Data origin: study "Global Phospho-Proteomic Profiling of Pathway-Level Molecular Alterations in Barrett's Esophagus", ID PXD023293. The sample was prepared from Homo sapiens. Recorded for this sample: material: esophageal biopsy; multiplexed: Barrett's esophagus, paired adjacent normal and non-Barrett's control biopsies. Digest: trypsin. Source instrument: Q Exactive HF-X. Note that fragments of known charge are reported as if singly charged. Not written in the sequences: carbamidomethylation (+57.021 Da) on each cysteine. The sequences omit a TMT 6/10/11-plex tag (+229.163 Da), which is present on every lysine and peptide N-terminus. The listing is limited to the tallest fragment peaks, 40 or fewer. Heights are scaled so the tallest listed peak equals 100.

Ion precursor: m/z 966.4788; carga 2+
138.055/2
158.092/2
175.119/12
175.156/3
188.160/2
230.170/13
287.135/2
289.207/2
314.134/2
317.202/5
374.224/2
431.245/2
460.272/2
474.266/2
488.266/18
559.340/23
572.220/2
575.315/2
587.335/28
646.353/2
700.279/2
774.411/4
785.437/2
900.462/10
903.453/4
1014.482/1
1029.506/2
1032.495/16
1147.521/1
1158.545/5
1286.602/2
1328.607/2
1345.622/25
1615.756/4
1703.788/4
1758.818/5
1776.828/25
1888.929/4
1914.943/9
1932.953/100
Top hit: SGGGVPTDEEQATGLER (prob. 0.99)
Modifications: only the fixed ones; Molecular formula: C76[13C]4H131N22[15N]O32; Calculated mass: 1930.9435 Da; Precursor mass error: -0.2 ppm; Share of listed intensity explained: 57%; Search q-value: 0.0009; Termini: one end was not made by the enzyme; Residues whose order the peaks leave open: P6-T7, G14-E16
Peak annotations: 175.119 (y1 +R) | 474.266 (y4 +GLE) | 575.315 (y5 +T) | 646.353 (y6 +A) | 774.411 (y7 +Q) | 903.453 (y8 +E) | 1032.495 (y9 +E) | 1147.521 (y10 +D) | 1345.622 (y12 +PT) | 1615.756 (y16) | 317.202 (b1 +S) | 374.224 (b2 +G) | 431.245 (b3 +G) | 488.266 (b4 +G) | 587.335 (b5 +V) | 785.437 (b7 +PT) | 900.462 (b8 +D) | 1029.506 (b9 +E) | 1158.545 (b10 +E) | 1286.602 (b11 +Q) | 158.092 (y1-NH3) | 287.135 (y2-NH3) | 1014.482 (y9-H2O) | 1328.607 (y12-NH3) | 289.207 (a1) | 460.272 (a4) | 559.340 (a5) | 314.134 (PTD internal) | 572.220 (PTDEE internal) | 700.279 (PTDEEQ internal) | 230.170 (whole tag)